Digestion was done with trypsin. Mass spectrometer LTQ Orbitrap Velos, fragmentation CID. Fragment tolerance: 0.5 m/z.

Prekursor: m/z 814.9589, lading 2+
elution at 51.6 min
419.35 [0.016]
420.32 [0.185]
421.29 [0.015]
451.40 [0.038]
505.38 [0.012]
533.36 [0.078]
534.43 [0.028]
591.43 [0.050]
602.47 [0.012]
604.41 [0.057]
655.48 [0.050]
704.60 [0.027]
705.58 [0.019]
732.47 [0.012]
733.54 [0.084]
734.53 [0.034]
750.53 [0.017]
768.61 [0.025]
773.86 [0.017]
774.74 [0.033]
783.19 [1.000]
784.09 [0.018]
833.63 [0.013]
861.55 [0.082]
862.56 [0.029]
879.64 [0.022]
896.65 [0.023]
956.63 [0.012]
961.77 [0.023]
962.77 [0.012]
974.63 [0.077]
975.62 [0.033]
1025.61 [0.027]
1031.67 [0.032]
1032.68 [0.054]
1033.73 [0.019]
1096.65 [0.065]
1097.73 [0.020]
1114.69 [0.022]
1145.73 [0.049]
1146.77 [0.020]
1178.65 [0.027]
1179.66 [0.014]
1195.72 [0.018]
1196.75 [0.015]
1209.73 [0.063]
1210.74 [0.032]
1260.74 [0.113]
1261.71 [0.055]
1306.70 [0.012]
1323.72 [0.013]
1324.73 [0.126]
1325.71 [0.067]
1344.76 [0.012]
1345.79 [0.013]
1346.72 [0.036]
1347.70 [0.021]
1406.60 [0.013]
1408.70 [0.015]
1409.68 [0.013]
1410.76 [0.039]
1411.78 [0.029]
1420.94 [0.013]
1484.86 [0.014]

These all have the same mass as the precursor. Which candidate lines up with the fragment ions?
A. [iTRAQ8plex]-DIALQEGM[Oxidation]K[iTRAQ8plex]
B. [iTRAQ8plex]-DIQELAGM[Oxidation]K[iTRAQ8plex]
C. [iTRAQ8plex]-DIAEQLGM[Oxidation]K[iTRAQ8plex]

[iTRAQ8plex]-DIAEQLGM[Oxidation]K[iTRAQ8plex], choice C. Per candidate, the matched b and y ions number 12 for A, 9 for B and 15 for C.

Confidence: 99%
Annotation:
mz,ion
451.40,y1
655.48,y3
768.61,y4
896.65,y5
1025.61,y6
1096.65,y7
1209.73,y8
420.32,b1
533.36,b2
604.41,b3
733.54,b4
861.55,b5
974.63,b6
1031.67,b7
1178.65,b8
879.64,y5-17
421.29,b1 iso1
534.43,b2 iso1
734.53,b4 iso1
862.56,b5 iso1
975.62,b6 iso1
1097.73,y7 iso1
1179.66,b8 iso1
1210.74,y8 iso1